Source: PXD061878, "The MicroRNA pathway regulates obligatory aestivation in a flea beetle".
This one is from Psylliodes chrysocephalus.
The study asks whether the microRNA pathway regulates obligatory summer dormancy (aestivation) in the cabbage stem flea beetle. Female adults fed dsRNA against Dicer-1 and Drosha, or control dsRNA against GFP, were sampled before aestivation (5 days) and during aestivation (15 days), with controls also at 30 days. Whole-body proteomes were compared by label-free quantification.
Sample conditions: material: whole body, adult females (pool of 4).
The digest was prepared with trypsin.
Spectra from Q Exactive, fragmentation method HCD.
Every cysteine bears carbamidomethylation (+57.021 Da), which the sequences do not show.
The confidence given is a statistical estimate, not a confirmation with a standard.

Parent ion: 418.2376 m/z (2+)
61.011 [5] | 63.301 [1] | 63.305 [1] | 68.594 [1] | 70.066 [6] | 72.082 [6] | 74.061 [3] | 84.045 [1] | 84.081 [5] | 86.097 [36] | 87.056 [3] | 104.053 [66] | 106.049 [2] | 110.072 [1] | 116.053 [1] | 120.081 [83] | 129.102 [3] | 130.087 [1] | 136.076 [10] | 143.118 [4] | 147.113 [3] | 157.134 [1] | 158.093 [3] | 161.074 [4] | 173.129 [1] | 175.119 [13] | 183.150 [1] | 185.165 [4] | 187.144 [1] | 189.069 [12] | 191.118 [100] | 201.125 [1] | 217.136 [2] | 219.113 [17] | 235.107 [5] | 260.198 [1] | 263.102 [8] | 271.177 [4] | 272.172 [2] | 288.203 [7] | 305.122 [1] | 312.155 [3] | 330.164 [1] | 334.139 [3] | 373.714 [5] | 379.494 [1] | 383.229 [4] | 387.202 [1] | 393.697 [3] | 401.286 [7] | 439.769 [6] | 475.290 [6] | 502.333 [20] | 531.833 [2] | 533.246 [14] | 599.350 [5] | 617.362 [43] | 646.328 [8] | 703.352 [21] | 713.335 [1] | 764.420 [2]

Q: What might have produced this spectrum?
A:
1) AFDTLLR: confident

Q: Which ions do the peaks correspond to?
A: 74.061 [immonium T] | 86.097 [immonium L/I] | 120.081 [immonium F] | 158.093 [y1-NH3] | 175.119 [y1] | 191.118 [a2] | 219.113 [b2] | 235.107 [int. FD-CO] | 263.102 [int. FD] | 271.177 [y2-NH3] | 288.203 [y2] | 312.155 [int. DTL-H2O] | 330.164 [int. DTL] | 334.139 [b3] | 373.714 [y6-H2O(2+)] | 401.286 [y3] | 502.333 [y4] | 599.350 [y5-H2O] | 617.362 [y5]

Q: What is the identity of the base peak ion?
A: For m/z 191.118, the assignment is a2: the first 2 residues (AF), charge 1+, minus CO.

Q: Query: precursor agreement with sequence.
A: Compared with the calculated m/z (418.2373), the error amounts to +0.8 ppm.

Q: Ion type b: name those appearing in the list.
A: b2 and b3.